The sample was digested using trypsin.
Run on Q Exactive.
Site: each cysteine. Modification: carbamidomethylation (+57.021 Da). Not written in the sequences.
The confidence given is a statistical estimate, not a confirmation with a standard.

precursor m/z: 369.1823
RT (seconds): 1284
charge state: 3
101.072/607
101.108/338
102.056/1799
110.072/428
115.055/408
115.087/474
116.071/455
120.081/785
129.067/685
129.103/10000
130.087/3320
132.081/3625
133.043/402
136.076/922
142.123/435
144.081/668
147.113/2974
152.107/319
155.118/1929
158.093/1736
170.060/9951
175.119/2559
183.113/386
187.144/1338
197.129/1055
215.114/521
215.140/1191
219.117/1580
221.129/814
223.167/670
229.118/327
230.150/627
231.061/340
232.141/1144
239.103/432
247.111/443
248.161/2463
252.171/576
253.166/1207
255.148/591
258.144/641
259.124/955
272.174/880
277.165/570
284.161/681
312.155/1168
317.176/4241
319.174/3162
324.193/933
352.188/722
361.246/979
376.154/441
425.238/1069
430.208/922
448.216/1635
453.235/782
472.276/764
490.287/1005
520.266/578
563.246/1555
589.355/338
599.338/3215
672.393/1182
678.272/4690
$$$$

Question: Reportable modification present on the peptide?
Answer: None.

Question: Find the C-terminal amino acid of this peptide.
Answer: Arginine, symbol R.

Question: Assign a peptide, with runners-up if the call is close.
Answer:
1) WIKDDESGR (prob. 0.99)

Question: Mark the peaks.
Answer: 175.119 [y1 +R] | 232.141 [y2 +G] | 319.174 [y3 +S] | 448.216 [y4 +E] | 563.246 [y5 +D] | 678.272 [y6 +D] | 158.093 [y1-NH3] | 215.114 [y2-NH3] | 430.208 [y4-H2O] | 272.174 [a2] | 101.108 [imm K] | 102.056 [imm E]